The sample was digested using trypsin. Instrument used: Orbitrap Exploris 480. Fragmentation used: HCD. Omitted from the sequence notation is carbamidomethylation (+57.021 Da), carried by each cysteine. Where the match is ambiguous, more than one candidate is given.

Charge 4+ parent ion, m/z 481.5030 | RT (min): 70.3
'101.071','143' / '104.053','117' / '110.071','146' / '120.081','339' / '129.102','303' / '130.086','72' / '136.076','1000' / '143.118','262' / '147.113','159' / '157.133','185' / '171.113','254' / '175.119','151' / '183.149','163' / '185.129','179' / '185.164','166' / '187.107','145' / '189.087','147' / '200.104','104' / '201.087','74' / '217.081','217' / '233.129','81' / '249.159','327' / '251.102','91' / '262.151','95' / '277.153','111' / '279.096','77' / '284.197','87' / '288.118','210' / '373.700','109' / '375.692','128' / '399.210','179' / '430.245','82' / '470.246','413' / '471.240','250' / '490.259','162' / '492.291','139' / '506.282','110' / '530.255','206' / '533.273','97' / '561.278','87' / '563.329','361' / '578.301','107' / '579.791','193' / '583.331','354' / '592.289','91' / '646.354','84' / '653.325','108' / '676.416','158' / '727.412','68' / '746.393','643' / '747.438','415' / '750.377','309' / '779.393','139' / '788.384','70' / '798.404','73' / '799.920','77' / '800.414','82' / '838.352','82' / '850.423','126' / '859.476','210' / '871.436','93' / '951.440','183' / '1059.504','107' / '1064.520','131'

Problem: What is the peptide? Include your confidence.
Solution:
1. IYDKTNDTLIYLAHSR, 99%

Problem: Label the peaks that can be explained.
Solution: y(1) = 175.119, y(2) = 262.151, y(3) = 399.210, y(4) = 470.246, y(5) = 583.331, y(6) = 746.393, y(6)^2 = 373.700, y(7) = 859.476, y(7)^2 = 430.245, b(2) = 277.153, b(8) = 951.440, b(9) = 1064.520, a(2) = 249.159, imm(H) = 110.071, imm(Y) = 136.076